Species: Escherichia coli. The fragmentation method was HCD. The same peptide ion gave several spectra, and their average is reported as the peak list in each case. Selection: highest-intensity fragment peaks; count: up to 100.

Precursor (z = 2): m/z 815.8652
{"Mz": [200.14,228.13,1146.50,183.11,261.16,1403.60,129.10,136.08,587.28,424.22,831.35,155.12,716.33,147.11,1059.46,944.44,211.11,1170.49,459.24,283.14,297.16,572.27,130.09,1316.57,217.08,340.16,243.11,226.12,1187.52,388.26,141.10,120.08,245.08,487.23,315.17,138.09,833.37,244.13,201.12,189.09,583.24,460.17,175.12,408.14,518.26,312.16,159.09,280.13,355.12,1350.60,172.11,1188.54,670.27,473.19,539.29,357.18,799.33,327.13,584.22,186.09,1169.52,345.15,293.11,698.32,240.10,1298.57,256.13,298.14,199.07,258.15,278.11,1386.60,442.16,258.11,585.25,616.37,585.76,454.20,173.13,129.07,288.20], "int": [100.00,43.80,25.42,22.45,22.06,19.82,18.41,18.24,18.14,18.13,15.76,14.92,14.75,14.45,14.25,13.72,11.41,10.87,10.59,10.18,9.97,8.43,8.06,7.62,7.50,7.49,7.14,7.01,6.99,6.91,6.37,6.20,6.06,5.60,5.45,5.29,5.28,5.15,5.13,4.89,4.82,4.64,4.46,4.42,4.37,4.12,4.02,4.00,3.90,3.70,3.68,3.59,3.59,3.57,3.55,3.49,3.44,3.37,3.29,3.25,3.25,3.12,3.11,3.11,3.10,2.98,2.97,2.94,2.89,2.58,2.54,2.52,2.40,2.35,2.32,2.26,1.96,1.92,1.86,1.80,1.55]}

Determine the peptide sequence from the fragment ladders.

Precursor m/z 815.8652 at 2+ works out to 1629.716 Da neutral mass.

y-ion series, C-terminus onward, starting at 19.018 (water plus a proton):
y1 147.11: +128.09 = K
y2 261.16: +114.05 = N
y3 424.22: +163.06 = Y
y4 587.28: +163.06 = Y
y5 716.33: +129.05 = E
y6 831.35: +115.02 = D
y7 944.44: +113.09 = L/I
y8 1059.46: +115.02 = D
y9 1187.52: +128.06 = Q
y10 1316.57: +129.05 = E
y11 1403.60: +87.03 = S
The gap from the last y ion to the whole peptide (MH+) is 227.12, which corresponds to a gap consistent with A + R, or L/I + N, or Q + V

b series | from N-terminus | start H+ (1.007):
b2 228.13: +227.12 = a gap consistent with A + R, or L/I + N, or Q + V
b3 315.17: +87.04 = S
b5 572.27: +257.10 = a gap consistent with A + W, or E + Q

Together the steps give {227.12}SEQDLDEYYNK, with each open stretch written as its mass. Read L as L or I.

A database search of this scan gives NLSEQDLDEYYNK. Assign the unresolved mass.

NL weighs 227.127, for the gap of 227.12.
Whole peptide: calculated 1629.716 Da, measured 1629.716.

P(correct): 0.99
Fragment assignments:
mz,ion
129.10,y1-H2O
130.09,y1-NH3
136.08,Y immonium
147.11,y1
173.13,int LS-CO
183.11,int LS-H2O
189.09,int SE-CO
199.07,int SE-H2O
200.14,a2
201.12,int LS
211.11,b2-NH3
217.08,int SE
228.13,b2
240.10,int EQ-H2O
244.13,y2-NH3
245.08,int DE
258.11,int EQ
261.16,y2
278.11,int YN
293.11,int EY
297.16,b3-H2O
298.14,b3-NH3
315.17,b3
327.13,int YY
345.15,int SEQ
357.18,int QDL
408.14,int DEY
424.22,y3
460.17,int SEQD
473.19,int DLDE
572.27,b5
585.25,y9-H2O(2+)
585.76,y9-H2O(2+) 13C
587.28,y4
670.27,b6-NH3
698.32,y5-H2O
716.33,y5
831.35,y6
944.44,y7
1059.46,y8
1169.52,y9-H2O
1170.49,y9-NH3
1187.52,y9
1188.54,y9 13C
1298.57,y10-H2O
1316.57,y10
1403.60,y11